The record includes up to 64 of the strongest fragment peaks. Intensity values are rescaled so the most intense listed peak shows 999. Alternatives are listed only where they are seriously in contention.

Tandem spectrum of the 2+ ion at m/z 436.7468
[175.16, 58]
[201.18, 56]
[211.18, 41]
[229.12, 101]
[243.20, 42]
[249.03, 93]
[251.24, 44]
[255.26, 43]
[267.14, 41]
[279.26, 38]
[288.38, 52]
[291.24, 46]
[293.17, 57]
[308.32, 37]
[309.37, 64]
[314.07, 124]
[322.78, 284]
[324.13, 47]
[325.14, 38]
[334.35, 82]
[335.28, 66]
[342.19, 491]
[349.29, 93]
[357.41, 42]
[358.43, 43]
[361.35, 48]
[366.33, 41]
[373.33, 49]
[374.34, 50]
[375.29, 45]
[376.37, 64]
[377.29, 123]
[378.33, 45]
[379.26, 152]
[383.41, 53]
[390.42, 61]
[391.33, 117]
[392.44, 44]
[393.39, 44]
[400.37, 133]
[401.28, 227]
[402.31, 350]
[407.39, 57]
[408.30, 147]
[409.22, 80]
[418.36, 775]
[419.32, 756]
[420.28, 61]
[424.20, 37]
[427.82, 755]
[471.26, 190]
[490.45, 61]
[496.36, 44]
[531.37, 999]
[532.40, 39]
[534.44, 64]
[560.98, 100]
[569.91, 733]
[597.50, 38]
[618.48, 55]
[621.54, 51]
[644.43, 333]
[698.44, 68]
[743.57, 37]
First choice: (fo)-TVLENLR
Match confidence: weak
Close rivals: LDLEGIGR - very weak
The evidence is split between these peptides.
Fragment ions, taking the likeliest candidate: {"175.16": "y1", "288.38": "y2", "402.31": "y3", "531.37": "y4", "644.43": "y5", "322.78": "y5 2+", "743.57": "y6", "229.12": "b2", "342.19": "b3", "471.26": "b4", "698.44": "b6", "211.18": "b2-H2O", "201.18": "a2", "427.82": "parent-H2O 2+", "532.40": "y4 isotope"}

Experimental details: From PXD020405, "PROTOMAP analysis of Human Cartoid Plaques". Sampled organism(s): Homo sapiens. Experimental condition: material: carotid atherosclerotic plaque tissue; clinical group: carotid atherosclerosis; method: SDS-PAGE in-gel tryptic digest, label-free LC-MS/MS; fraction: gel band 1. Protease used: trypsin. Fragmentation by CID. Expect fragment mass errors of up to 0.5 m/z.